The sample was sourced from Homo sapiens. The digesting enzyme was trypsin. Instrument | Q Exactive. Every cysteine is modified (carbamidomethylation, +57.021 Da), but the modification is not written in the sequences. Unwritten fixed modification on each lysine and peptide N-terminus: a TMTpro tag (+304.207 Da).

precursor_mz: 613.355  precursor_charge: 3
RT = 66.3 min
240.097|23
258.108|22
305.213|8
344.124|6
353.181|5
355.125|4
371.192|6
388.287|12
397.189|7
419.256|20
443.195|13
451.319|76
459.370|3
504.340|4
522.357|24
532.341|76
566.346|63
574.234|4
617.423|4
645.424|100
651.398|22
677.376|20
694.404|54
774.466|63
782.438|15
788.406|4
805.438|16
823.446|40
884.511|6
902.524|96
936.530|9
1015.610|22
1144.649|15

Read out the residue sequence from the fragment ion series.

Precursor m/z = 613.355, charge = 3+, neutral mass = 1837.043 Da.

The y series goes from the C-terminus, and its starting value is water plus a proton (19.018):
y1 451.319: +432.301 = K(+304.21)
y2 566.346: +115.027 = D
y3 694.404: +128.058 = Q
y4 823.446: +129.042 = E
y5 936.530: +113.084 = L/I
The whole peptide (MH+) lies 901.52 above the last y ion, matching a stretch of undetermined residues

b ions, from the N-terminus, starting at a proton (1.007):
b1 419.256: +418.249 = N with the terminal +304.21
b2 532.341: +113.085 = L/I
b3 645.424: +113.083 = L/I
b4 774.466: +129.042 = E
b5 902.524: +128.058 = Q
b6 1015.610: +113.086 = L/I
b7 1144.649: +129.039 = E
MH+ less water exceeds the last b ion by 675.39, corresponding to a stretch of undetermined residues

The peptide comes out as NLIEQLEQDK, calculated mass 1837.044 Da. The mass differences alone cannot distinguish L from I.

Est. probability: 0.99
Annotated peaks:
451.319	y1
566.346	y2
694.404	y3
823.446	y4
936.530	y5
419.256	b1
532.341	b2
645.424	b3
774.466	b4
902.524	b5
1015.610	b6
1144.649	b7
677.376	y3-NH3
805.438	y4-H2O
884.511	b5-H2O
504.340	a2
617.423	a3
240.097	int EQ-H2O
258.108	int EQ
353.181	int IEQ-H2O
371.192	int IEQ
305.213	intact tag